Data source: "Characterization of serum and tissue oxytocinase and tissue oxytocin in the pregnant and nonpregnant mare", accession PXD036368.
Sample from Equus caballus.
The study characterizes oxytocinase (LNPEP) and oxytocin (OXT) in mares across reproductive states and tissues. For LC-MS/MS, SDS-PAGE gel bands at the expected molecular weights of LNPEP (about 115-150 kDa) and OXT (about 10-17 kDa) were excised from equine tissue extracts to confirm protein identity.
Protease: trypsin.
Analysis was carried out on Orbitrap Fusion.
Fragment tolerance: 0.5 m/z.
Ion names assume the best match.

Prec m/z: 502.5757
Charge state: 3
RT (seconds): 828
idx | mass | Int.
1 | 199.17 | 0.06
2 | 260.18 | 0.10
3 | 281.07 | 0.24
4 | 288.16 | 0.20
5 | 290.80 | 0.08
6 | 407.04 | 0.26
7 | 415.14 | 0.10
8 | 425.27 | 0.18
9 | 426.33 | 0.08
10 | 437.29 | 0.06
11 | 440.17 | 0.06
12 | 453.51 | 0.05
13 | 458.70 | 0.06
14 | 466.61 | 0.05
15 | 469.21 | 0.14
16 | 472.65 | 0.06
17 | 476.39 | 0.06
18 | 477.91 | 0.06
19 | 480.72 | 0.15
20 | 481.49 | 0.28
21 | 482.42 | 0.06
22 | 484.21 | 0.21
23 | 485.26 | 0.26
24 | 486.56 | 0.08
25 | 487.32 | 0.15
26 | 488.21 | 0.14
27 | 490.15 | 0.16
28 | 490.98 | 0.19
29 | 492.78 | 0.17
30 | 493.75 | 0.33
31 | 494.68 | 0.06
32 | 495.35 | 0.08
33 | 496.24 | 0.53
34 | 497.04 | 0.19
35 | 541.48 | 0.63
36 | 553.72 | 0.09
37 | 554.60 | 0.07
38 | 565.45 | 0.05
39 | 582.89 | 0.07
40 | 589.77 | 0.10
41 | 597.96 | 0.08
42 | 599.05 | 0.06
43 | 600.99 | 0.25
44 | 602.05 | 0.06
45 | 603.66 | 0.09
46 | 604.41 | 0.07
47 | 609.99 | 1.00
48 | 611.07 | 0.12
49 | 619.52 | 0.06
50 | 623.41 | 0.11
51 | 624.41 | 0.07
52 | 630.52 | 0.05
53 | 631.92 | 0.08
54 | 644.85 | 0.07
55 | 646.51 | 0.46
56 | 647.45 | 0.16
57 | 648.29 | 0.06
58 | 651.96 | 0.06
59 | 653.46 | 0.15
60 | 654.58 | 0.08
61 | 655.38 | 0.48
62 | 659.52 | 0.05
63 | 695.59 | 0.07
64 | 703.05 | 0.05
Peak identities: a2 260.18 | b2 288.16 | b3 425.27 | y4 469.21 | y9(2+) 492.78 | y10(2+) 541.48 | y11(2+) 609.99 | y12(2+) 703.05
Peptide: TWHPLSADEGQHK
Estimated confidence: 0.98
PTMs: none; Error: -0.4 ppm; Source protein: Collagen alpha-1(XIV) chain (COL14A1, A0A9L0RD15); Position in protein: 643-655; Order taken from the database: L5-E9, G10-K13